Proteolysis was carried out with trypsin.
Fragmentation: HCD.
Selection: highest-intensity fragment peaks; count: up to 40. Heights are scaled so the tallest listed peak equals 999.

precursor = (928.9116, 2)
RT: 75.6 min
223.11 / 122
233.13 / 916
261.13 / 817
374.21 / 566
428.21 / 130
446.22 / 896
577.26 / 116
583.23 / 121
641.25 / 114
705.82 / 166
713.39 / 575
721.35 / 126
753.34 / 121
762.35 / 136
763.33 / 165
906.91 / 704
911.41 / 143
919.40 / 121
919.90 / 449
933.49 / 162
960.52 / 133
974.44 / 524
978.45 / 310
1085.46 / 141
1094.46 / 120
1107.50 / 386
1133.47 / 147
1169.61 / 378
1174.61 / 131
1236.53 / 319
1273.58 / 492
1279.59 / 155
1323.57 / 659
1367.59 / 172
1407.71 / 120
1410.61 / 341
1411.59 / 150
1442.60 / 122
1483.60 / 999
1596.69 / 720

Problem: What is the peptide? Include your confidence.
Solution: M(+15.99)IIC(+57.02)SEEEQNMDLTK - 0.99

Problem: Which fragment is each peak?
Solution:
ion	m/z
a2+	233.13
b2+	261.13
b3+	374.21
y6+	721.35
precursor-H2O++	919.90
y8+	978.45
y9+	1107.50
y10+	1236.53
y11+	1323.57
y12+	1483.60
y13+	1596.69

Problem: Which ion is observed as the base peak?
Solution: Peak m/z 1483.60 -> y12+: the last 12 residues (CSEEEQNMDLTK), charge 1+.